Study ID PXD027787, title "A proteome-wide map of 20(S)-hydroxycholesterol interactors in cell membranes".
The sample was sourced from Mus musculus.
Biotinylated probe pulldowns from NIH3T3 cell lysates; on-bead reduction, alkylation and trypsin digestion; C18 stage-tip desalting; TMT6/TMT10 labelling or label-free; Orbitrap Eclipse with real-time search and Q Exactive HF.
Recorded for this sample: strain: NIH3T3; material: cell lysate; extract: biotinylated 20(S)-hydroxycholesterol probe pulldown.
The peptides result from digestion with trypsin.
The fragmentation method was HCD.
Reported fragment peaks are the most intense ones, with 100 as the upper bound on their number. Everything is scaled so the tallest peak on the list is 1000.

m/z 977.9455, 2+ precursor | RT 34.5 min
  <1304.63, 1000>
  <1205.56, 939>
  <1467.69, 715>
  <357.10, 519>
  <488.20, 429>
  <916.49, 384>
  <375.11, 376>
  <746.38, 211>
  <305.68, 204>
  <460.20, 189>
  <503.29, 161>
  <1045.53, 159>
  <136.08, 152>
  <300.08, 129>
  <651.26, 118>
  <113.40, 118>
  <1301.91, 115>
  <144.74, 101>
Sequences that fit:
1. DDSGIYVC(cam)EGINEAGISR (prob. 0.90)
Mods: carbamidomethylation on C8
Calculated monoisotopic mass: 1953.8738 Da
Precursor mass error: +1.3 ppm
Share of listed intensity explained: 91%
Protein's organism: Mus musculus
Annotated peaks: 503.29 y5, 746.38 y7, 916.49 y9, 1045.53 y10, 1205.56 y11, 1304.63 y12, 1467.69 y13, 375.11 b4, 488.20 b5, 651.26 b6, 300.08 b3-H2O, 357.10 b4-H2O, 460.20 a5, 136.08 imm(Y)